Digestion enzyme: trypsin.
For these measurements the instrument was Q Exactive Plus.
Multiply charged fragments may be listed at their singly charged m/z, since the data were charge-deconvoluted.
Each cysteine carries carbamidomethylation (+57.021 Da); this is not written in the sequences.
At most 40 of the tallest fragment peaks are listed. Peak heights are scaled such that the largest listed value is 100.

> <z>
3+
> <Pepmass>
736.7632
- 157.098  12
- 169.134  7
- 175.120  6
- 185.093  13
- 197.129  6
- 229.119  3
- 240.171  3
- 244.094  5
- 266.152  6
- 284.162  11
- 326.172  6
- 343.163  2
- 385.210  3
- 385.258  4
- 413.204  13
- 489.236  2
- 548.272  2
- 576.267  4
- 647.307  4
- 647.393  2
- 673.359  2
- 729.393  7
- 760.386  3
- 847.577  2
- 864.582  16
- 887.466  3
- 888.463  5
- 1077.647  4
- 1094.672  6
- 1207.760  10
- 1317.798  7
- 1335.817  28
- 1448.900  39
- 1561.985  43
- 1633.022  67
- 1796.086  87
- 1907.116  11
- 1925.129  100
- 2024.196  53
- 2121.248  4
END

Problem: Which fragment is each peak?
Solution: 157.098 -> a2 | 169.134 -> PV-CO internal | 175.120 -> y1 | 185.093 -> b2 | 197.129 -> PV internal | 229.119 -> VE internal | 266.152 -> b3-H2O | 284.162 -> b3 | 326.172 -> PVE internal | 385.210 -> a4 | 385.258 -> y3 | 413.204 -> b4 | 489.236 -> PVEY internal | 548.272 -> a5 | 576.267 -> b5 | 647.307 -> b6 | 673.359 -> PVEYAL internal | 760.386 -> b7 | 864.582 -> y7 | 1077.647 -> y9-NH3 | 1094.672 -> y9 | 1207.760 -> y10 | 1317.798 -> y11-H2O | 1335.817 -> y11 | 1448.900 -> y12 | 1561.985 -> y13 | 1633.022 -> y14 | 1796.086 -> y15 | 1907.116 -> y16-H2O | 1925.129 -> y16 | 2024.196 -> y17 | 2121.248 -> y18

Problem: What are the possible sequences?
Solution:
  SPVEYALIQLTEPLLRPIR (confidence 0.99)